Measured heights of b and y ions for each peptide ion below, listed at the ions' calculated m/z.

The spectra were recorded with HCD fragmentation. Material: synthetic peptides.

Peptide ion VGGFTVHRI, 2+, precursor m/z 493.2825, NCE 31
132.102[40] y1+
157.097[200] b2+
214.119[240] b3+
262.669[20] y4++
288.203[200] y2+
313.193[140] y5++
349.685[30] b7++
361.187[40] b4+
386.727[140] y6++
415.238[380] y7++
425.262[519] y3+
427.735[140] b8++
443.748[999] y8++
462.235[40] b5+
524.330[420] y4+
561.303[10] b6+
625.378[789] y5+
698.362[30] b7+
772.446[130] y6+
829.468[310] y7+
854.463[20] b8+
886.489[739] y8+

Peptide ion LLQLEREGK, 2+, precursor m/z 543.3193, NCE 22
147.113[50] y1+
204.134[300] y2+
227.175[300] b2+
333.177[30] y3+
355.234[270] b3+
430.235[999] y7++
468.318[70] b4+
486.777[370] y8++
489.278[150] y4+
597.361[70] b5+
618.321[220] y5+
731.405[460] y6+
753.462[30] b6+
859.463[559] y7+
882.504[330] b7+
939.526[70] b8+
972.547[30] y8+

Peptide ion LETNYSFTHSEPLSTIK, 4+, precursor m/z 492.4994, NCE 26
147.113[230] y1+
243.134[513] b2+
260.197[95] y2+
329.710[216] y6++
344.182[54] b3+
394.232[67] y7++
448.277[230] y4+
458.225[297] b4+
506.277[310] y9++
556.801[364] y10++
561.361[67] y5+
630.335[999] y11++
658.413[338] y6+
673.851[864] y12++
755.383[203] y13++
787.456[108] y7+
874.488[189] y8+
1011.547[54] y9+

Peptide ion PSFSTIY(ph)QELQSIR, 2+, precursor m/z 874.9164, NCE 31
175.119[170] y1+
185.092[310] b2+
288.203[70] y2+
332.160[200] b3+
375.235[270] y3+
419.193[150] b4+
503.294[240] y4+
520.240[80] b5+
615.300[140] y9++
616.378[240] y5+
633.324[40] b6+
665.824[30] y10++
745.420[220] y6+
782.874[20] y12++
873.479[350] y7+
876.354[40] b7+
1004.412[20] b8+
1116.509[999] y8+
1133.455[30] b9+
1229.593[420] y9+
1246.539[20] b10+
1330.640[370] y10+
1374.598[20] b11+
1417.672[360] y11+
1564.741[80] y12+
1651.773[90] y13+

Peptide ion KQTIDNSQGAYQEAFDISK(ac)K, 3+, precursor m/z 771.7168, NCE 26
147.113[140] y1+
317.218[110] y2+
404.250[440] y3+
471.293[70] b4+
486.741[220] b9++
517.334[290] y4+
632.361[529] y5+
635.819[110] y10++
700.362[120] b6+
732.342[430] b13++
779.430[799] y6+
850.467[829] y7+
915.453[250] b8+
972.474[230] b9+
979.509[999] y8+
1043.512[729] b10+
1107.568[350] y9+
1206.575[350] b11+
1270.631[360] y10+